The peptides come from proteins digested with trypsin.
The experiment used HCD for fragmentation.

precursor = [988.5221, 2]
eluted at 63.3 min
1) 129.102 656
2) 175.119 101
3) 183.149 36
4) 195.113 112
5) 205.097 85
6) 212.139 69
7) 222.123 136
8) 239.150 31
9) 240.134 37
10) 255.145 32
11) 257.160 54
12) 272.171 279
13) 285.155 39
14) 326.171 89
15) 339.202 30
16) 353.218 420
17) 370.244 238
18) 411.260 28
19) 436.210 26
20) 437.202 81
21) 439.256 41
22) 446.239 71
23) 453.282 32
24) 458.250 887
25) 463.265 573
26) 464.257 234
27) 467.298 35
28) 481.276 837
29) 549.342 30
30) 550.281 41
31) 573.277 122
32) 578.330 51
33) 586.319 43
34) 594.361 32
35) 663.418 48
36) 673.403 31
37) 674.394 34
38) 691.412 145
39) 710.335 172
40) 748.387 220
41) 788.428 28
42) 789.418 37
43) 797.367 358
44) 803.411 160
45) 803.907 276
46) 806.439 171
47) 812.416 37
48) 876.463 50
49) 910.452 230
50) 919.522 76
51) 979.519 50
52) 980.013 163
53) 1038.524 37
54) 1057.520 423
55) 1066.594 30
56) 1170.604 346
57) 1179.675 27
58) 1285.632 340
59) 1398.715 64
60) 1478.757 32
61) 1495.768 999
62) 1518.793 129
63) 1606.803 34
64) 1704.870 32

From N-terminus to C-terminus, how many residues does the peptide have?
16 amino acid residues.

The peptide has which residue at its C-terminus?
R = arginine.

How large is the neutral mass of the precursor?
From (m/z − 1.00728) × 2 we get 1975.030 Da.

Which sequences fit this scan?
[Gln->pyro-Glu]-QLKQPIDIFLSHDWPR (confident, 99%)

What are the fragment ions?
175.119 (y1) | 255.145 (y2-NH3) | 257.160 (internal KQ) | 272.171 (y2) | 326.171 (internal PID) | 339.202 (internal QPI) | 353.218 (b3) | 370.244 (internal LKQ) | 439.256 (internal PIDI) | 453.282 (a4) | 458.250 (y3) | 463.265 (b4-H2O) | 467.298 (internal LKQP) | 481.276 (b4) | 573.277 (y4) | 578.330 (b5) | 586.319 (internal PIDIF) | 663.418 (a6) | 673.403 (b6-H2O) | 691.412 (b6) | 710.335 (y5) | 748.387 (y12++) | 788.428 (b7-H2O) | 789.418 (b7-NH3) | 797.367 (y6) | 803.411 (y13-H2O++) | 803.907 (y13-NH3++) | 806.439 (b7) | 812.416 (y13++) | 876.463 (y14++) | 910.452 (y7) | 919.522 (b8) | 979.519 (p-H2O++) | 980.013 (p-NH3++) | 1057.520 (y8) | 1066.594 (b9) | 1170.604 (y9) | 1179.675 (b10) | 1285.632 (y10) | 1398.715 (y11) | 1495.768 (y12) | 1518.793 (b13) | 1606.803 (y13-NH3) | 1704.870 (b14)

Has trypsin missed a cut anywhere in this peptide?
The number of missed sites is 1: after K3.